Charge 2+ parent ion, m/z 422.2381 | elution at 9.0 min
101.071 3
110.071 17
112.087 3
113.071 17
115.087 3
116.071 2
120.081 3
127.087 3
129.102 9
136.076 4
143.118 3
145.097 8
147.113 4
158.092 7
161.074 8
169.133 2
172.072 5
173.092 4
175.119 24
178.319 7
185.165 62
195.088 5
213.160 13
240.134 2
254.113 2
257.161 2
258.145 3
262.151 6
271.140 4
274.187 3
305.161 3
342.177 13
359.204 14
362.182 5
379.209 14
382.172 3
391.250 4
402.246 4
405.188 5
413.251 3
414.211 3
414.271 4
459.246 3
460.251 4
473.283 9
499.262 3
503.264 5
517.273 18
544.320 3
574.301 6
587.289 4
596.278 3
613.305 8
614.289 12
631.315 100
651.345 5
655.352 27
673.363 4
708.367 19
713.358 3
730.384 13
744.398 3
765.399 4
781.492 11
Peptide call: LVNGTPSR (confidence 99%)
Elemental formula: C35H62N12O12; Measured neutral mass: 842.462 Da; Order not fixed by the main ion series: none
Peak assignments: 175.119 = y(1), 262.151 = y(2), 359.204 = y(3), 460.251 = y(4), 517.273 = y(5), 631.315 = y(6), 730.384 = y(7), 213.160 = b(2), 158.092 = y(1)-NH3, 342.177 = y(3)-NH3, 499.262 = y(5)-H2O, 613.305 = y(6)-H2O, 614.289 = y(6)-NH3, 713.358 = y(7)-NH3, 651.345 = b(7)-H2O, 185.165 = a(2), 172.072 = int. NG, 271.140 = int. VNG, 112.087 = imm(R-NH3)

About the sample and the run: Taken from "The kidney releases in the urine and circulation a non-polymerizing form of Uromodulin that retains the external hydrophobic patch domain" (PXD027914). Sample conditions: organism: Homo sapiens; method: Orbitrap Fusion Lumos, trypsin digest, EThcD. The digesting enzyme was trypsin. Fragmentation | HCD.